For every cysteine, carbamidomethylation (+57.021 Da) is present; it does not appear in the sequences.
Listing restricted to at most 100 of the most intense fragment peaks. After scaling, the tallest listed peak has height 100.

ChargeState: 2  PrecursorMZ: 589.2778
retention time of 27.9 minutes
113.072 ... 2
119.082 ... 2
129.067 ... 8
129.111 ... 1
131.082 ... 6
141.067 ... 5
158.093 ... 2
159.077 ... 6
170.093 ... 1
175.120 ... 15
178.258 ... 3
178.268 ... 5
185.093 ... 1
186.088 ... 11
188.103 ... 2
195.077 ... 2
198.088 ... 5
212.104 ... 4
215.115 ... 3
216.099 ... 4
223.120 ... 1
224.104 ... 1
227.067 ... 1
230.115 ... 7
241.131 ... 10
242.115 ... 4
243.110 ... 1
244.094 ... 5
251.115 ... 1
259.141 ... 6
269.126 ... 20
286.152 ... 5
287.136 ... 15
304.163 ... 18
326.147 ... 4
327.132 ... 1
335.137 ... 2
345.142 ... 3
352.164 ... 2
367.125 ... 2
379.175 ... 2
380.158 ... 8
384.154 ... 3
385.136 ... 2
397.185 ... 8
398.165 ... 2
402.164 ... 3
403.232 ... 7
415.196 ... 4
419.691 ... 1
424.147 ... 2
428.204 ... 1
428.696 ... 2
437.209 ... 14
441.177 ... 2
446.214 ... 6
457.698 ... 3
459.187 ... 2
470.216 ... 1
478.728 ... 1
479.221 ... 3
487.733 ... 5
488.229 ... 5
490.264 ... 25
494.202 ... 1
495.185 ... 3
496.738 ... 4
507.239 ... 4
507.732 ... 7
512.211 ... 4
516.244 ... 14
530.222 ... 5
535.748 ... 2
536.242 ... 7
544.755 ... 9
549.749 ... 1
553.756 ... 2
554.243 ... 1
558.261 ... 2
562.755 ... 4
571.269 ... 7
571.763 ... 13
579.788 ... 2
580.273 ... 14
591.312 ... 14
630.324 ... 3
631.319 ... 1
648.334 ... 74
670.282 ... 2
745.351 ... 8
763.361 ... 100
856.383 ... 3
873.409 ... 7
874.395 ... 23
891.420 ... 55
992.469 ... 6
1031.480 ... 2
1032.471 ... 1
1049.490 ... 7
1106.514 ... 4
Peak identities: 175.12 y1 +R, 304.16 y2 +E, 403.23 y3 +V, 490.26 y4 +S, 591.31 y5 +T, 648.33 y6 +G, 763.36 y7 +N[+0.9840], 891.42 y8 +Q, 446.21 y8^2, 992.47 y9 +T, 496.74 y9^2, 1049.49 y10 +G, 1106.51 y11 +G, 553.76 y11^2, 129.07 b2 +AG, 186.09 b3 +G, 287.14 b4 +T, 415.20 b5 +Q, 530.22 b6 +N[+0.9840], 874.40 b10, 286.15 y2-18, 630.32 y6-18, 745.35 y7-18, 873.41 y8-18, 437.21 y8-18^2, 487.73 y9-18^2, 488.23 y9-17^2, 1031.48 y10-18, 1032.47 y10-17, 516.24 y10-18^2, 544.76 y11-18^2, 269.13 b4-18, 397.19 b5-18, 398.17 b5-17, 512.21 b6-18, 670.28 b8-18, 856.38 b10-18, 158.09 a3, 259.14 a4, 580.27 prec-18^2, 131.08 int(GT-28), 141.07 int(GT-18), 159.08 int(GT), 198.09 int(GGT-18), 212.10 int(TQ-18), 216.10 int(GGT), 230.12 int(TQ), 244.09 int(QN[+0.9840]), 327.13 int(TQN[+0.9840]-18), 345.14 int(TQN[+0.9840]), 402.16 int(GTQN[+0.9840])
Peptide call: AGGTQN[+0.9840]GTSVER
Estimated confidence: very strong
Close rivals: none in contention
Calculated monoisotopic mass: 1176.5371 Da; Intensity explained: 81%; Bonds covered: 11 of 11; Protein's organism: Rhizobium etli; Neutral mass: 1176.541 Da; Residues whose order the peaks leave open: none

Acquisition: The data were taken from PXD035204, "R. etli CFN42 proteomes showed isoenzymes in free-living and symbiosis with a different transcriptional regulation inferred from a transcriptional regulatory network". Origin (species): Rhizobium etli CFN 42. The sample: strain: CFN42; material: bacteroids from root nodules; setting: symbiosis with Phaseolus vulgaris; time: 18 days post-inoculation. Digestion: trypsin. Setup: LTQ, HCD.